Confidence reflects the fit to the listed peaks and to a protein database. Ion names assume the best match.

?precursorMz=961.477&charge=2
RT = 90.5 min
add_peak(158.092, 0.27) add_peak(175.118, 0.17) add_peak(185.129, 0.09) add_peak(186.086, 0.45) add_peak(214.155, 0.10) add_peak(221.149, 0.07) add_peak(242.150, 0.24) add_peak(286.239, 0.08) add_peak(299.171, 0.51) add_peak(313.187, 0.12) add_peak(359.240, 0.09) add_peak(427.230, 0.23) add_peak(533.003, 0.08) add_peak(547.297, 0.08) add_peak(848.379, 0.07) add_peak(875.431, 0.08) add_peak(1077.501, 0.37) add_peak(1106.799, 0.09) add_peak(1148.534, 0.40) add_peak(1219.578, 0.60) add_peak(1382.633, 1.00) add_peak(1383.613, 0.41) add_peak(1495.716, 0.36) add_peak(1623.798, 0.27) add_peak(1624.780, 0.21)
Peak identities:
mz,ion
175.118,y1
359.240,y3
547.297,y5
875.431,y8
1077.501,y10
1148.534,y11
1219.578,y12
1382.633,y13
1495.716,y14
1623.798,y15
186.086,b2
299.171,b3
427.230,b4
158.092,a2
185.129,internal-AI
214.155,internal-IQ-CO
242.150,internal-IQ
313.187,internal-AIQ
Peptide call: NAIQIYAADSEQAGMLAR
ID confidence: 99%
Modifications: none
Elemental formula: C81H132N24O28S
Theoretical neutral mass: 1920.9364 Da
Share of listed intensity explained: 84%
Cleavages seen: 11 of 17
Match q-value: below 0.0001
Measured neutral mass: 1920.939 Da
Order taken from the database: N1-A2, D9-S10, E11-A13, G14-M15, L16-A17

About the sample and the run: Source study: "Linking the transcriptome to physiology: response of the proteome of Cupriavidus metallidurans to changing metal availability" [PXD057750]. Taxonomy: Cupriavidus metallidurans CH34. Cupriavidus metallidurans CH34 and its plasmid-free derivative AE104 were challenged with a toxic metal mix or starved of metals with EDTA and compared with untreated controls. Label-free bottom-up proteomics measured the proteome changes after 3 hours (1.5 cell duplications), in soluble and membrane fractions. For digestion, trypsin was used. Mass spectrometer Orbitrap Exploris 480, fragmentation HCD.